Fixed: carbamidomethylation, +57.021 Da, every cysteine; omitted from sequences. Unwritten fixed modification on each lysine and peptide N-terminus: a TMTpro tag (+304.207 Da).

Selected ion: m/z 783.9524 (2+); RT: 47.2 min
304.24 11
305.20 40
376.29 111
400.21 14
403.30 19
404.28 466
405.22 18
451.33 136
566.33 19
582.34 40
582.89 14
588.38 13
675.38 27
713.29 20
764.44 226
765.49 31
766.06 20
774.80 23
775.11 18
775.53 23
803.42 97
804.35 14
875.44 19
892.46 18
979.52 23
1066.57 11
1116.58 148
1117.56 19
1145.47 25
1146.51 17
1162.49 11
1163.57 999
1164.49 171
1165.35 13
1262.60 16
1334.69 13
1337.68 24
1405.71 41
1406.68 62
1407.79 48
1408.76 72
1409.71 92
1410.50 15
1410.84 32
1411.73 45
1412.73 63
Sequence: VPSSQPTDK
Posterior probability: 99%
Molecular formula: C56[13C]14H117N13[15N]4O22
Theoretical neutral mass: 1565.8910 Da
Error: -0.5 ppm
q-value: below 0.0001
From protein: Serine protease (KY5_7358c, A0A291QLI5)
Precursor neutral mass: 1565.890 Da
Order not shown by the fragments: P2-S3, P6-T7
Assignments: y1 451.33, y2 566.33, y4 764.44, y6 979.52, y8 1163.57, y8(2+) 582.34, b1 404.28, b3 588.38, b4 675.38, b5 803.42, b8 1116.58, y8-H2O 1145.47, a1 376.29, prec-H2O(2+) 774.80, b1 iso1 405.22, y4 iso1 765.49, b5 iso1 804.35, b8 iso1 1117.56, y8 iso1 1164.49

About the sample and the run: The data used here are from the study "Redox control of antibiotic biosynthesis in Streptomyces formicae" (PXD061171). The sample originates from Streptomyces formicae. Recorded for this sample: material: whole-cell biomass; medium: SFM agar; time: 5 days growth. Protease: trypsin. Spectra were recorded on Orbitrap Eclipse using CID fragmentation. Expect fragment mass errors of up to 0.5 m/z.